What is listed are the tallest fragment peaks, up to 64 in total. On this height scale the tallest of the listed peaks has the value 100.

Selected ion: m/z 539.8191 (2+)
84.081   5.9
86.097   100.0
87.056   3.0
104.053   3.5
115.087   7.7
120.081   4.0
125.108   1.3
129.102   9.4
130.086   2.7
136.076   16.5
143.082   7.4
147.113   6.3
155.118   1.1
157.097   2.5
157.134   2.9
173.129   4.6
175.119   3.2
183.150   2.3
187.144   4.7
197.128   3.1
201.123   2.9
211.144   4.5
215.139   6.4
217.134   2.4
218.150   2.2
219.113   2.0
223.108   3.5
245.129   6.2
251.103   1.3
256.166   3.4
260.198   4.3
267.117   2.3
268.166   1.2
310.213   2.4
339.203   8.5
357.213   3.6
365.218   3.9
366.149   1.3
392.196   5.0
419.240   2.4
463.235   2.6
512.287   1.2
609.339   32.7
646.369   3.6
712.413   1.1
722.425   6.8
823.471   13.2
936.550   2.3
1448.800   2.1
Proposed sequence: AAITIPFFAK
Posterior probability: 0.99
Not ruled out: nothing close
Mods: none
Theoretical neutral mass: 1077.6223 Da
Precursor mass error: +1.3 ppm
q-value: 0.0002
From protein: Dihydropyrimidine dehydrogenase [NADP(+)] (NEMVEDRAFT_v1g190441, A7SJG5)
Taxon: Nematostella vectensis
Precursor neutral mass: 1077.624 Da
Stretches of unproven order: none
Ion assignments: 84.081 = Imm-K-NH3 | 86.097 = Imm-L/I | 115.087 = a2 | 120.081 = Imm-F | 129.102 = y1-H2O | 130.086 = y1-NH3 | 143.082 = b2 | 147.113 = y1 | 183.150 = int IP-CO | 187.144 = int IT-CO | 197.128 = int IT-H2O | 201.123 = y2-NH3 | 211.144 = int IP | 215.139 = int IT | 217.134 = int PF-CO | 218.150 = y2 | 219.113 = int FA | 245.129 = int PF | 256.166 = b3 | 339.203 = b4-H2O | 357.213 = b4 | 365.218 = y3 | 392.196 = int PFF | 463.235 = int PFFA | 512.287 = y4 | 609.339 = y5 | 722.425 = y6 | 823.471 = y7 | 936.550 = y8

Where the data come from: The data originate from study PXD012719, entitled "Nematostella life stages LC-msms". The sample analysed here came from Nematostella vectensis. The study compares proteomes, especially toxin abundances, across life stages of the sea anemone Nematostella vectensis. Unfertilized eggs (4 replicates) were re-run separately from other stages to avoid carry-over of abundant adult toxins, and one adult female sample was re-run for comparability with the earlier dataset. enzyme=trypsin. Note that the instrument was Q Exactive. Fragment m/z values are singly charged equivalents where a charge could be assigned, and as recorded otherwise.